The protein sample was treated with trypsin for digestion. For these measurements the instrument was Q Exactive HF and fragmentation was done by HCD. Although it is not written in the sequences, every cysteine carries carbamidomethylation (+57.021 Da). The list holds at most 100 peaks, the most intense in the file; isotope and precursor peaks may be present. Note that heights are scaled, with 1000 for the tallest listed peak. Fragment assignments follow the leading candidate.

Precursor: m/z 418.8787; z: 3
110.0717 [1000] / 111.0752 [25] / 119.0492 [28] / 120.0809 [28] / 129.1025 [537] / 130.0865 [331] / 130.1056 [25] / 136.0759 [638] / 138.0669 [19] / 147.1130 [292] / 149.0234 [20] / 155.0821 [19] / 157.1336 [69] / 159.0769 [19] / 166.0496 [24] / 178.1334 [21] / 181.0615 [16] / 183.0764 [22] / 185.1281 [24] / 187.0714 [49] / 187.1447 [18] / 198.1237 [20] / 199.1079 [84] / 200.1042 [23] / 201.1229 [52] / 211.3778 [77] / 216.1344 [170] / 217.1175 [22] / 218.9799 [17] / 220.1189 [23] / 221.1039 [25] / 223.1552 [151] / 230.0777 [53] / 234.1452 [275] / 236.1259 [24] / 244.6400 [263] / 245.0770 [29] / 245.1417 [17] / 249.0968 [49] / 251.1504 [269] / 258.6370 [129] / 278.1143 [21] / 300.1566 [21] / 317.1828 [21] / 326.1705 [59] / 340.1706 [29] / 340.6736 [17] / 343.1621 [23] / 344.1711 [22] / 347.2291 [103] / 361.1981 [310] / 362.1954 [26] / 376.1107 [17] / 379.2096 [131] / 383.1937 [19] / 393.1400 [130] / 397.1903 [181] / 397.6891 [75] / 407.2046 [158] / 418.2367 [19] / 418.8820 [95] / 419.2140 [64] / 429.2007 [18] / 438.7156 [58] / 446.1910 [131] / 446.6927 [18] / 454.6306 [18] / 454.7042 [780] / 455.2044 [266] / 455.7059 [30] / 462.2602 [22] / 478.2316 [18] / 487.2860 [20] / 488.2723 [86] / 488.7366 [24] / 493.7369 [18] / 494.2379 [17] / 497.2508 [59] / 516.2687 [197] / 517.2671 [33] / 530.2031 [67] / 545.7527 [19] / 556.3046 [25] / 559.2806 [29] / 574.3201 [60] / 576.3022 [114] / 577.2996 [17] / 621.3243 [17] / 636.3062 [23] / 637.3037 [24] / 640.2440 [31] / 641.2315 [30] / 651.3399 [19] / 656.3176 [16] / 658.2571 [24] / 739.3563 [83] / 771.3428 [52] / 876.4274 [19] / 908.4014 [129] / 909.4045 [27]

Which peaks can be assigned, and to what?
y1 147.1130
y2 234.1452
y3 347.2291
y4 462.2602
y5 576.3022
y6 739.3563
y7 876.4274
y7(2+) 438.7156
y9(2+) 559.2806
b2 251.1504
b3 379.2096
b4 516.2687
b4(2+) 258.6370
b5(2+) 340.1706
b6(2+) 397.1903
b7 908.4014
b7(2+) 454.7042
y1-H2O 129.1025
y1-NH3 130.0865
y2-H2O 216.1344
y2-NH3 217.1175
y8-H2O(2+) 493.7369
b3-H2O 361.1981
b7-NH3(2+) 446.1910
b9-H2O(2+) 545.7527
a2 223.1552
a4 488.2723
precursor(3+) 418.8820
internal IS 201.1229
internal ND 230.0777
internal YN 278.1143
internal NDI 343.1621
internal YND 393.1400
internal HYND 530.2031
Imm-H 110.0717
Imm-Y 136.0759
Imm-H M+1 111.0752
y1-H2O M+1 130.1056
b5(2+) M+1 340.6736
b6(2+) M+1 397.6891
precursor(3+) M+1 419.2140
b7-NH3(2+) M+1 446.6927
b7(2+) M+1 455.2044
b7(2+) M+2 455.7059
y8-H2O(2+) M+1 494.2379
b4 M+1 517.2671
b7 M+1 909.4045

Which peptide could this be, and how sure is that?
#1 HLQHYNDISK, high